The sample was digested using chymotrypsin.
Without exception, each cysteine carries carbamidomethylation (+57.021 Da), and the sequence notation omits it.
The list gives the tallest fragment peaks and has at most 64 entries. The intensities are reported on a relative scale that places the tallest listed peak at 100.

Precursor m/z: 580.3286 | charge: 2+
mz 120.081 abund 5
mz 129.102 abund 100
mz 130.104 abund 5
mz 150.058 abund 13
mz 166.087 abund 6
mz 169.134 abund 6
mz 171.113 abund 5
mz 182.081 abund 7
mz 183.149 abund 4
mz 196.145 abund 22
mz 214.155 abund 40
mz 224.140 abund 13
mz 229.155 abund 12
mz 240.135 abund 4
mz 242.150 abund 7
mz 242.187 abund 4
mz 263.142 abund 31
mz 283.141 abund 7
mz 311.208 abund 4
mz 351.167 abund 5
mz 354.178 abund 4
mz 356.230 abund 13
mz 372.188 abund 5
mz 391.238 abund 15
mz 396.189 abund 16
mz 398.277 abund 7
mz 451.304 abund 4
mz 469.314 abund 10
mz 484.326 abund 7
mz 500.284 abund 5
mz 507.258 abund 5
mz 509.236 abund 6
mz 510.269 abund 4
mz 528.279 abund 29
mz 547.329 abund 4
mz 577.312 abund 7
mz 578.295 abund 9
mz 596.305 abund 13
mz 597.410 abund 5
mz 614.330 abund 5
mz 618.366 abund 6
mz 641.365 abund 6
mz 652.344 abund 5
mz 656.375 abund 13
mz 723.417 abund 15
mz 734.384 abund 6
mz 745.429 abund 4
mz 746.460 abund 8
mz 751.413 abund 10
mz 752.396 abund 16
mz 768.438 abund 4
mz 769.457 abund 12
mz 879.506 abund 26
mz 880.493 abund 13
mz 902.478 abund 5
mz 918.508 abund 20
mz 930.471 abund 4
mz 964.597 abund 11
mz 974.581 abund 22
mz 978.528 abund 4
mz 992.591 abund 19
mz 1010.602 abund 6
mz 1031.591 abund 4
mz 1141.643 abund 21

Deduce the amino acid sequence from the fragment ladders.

Neutral precursor mass: 1158.643 Da, from m/z 580.3286 at charge 2+.

y-ion ladder, read starting at the C-terminus, from H2O plus a proton (19.018):
y1 150.058: +131.040 = M
y2 263.142: +113.084 = L/I
y3 391.238: +128.096 = K
y ion 547.329: +156.091 = a gap that may be R, or G + V (this step gives no order)
y ion 618.366: +71.037 = A
y ion 746.460: +128.094 = K
y ion 918.508: +172.048 = a gap that may be D + G (this step gives no order)
y ion 1031.591: +113.083 = L/I
Subtracting the last y ion from MH+: 128.06 = Q

b fragments, read from the N-terminus, starting with one proton (1.007):
b2 242.150: +241.143 = a gap that may be L/I + Q (this step gives no order)
b ion 1010.602: +768.452 = an unread stretch
Gap between the last b ion and the whole peptide (MH+, less water): 131.04 = M

The steps fix QL(172.048 Da)KA(156.091 Da)KLM, where a mass stands for residues that they leave open. Any L could be I.

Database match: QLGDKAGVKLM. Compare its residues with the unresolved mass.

GD accounts for the 172.048 gap (calc. 172.048).
GV accounts for the 156.091 gap (calc. 156.090).
Whole peptide: calculated 1158.643 Da, measured 1158.643.

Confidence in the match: 0.99
Ion assignments: 214.155 a2, 263.142 y2, 879.506 b9-H2O, 918.508 y9, 992.591 b10-H2O, 396.189 b4-H2O, 752.396 b8-NH3, 391.238 y3, 150.058 y1, 880.493 b9-NH3, 596.305 b6-NH3, 224.140 b2-H2O, 356.230 int(KAGV), 751.413 b8-H2O, 746.460 y7, 242.150 b2, 398.277 int(GVKL), 1010.602 b10, 618.366 y6, 372.188 int(GDKA), 652.344 b7-H2O, 547.329 y5, 1031.591 y10